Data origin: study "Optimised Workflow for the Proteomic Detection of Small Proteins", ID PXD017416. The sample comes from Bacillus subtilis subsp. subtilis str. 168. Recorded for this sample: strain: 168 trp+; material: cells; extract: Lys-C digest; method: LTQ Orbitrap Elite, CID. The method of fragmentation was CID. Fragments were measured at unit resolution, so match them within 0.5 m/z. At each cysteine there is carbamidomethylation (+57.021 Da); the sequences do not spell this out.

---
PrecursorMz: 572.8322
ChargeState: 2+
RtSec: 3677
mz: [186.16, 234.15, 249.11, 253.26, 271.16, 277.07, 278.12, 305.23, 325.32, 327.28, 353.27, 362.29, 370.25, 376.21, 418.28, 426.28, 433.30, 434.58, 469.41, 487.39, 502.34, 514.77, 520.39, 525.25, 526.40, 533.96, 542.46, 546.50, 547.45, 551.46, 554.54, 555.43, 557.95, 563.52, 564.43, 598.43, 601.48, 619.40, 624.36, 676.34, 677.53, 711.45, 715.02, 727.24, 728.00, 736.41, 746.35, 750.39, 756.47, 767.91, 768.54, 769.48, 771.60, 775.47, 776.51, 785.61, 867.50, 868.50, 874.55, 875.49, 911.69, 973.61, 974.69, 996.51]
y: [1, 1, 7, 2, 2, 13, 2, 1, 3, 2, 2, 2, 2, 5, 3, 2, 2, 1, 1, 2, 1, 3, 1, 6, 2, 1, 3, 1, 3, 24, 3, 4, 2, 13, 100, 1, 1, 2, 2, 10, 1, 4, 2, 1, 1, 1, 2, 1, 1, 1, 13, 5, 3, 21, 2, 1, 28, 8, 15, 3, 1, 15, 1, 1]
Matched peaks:
ion	m/z
y4	418.28
y5 +E	547.45
y6 +E	676.34
y7 +V	775.47
y8 +V	874.55
y9 +V	973.61
y9^2	487.39
b2 +(carb)-KV	271.16
b3 +V	370.25
b2-H2O	253.26
b3-NH3	353.27
y6 iso1	677.53
y7 iso1	776.51
y8 iso1	875.49
y9 iso1	974.69
Interpretation: (carb)-KVVVEEIASK
Match probability: 75%
Runners-up: K(carb)VVVEEIASK (15%)
The fragments leave the site open.
Observed mass: 1143.650 Da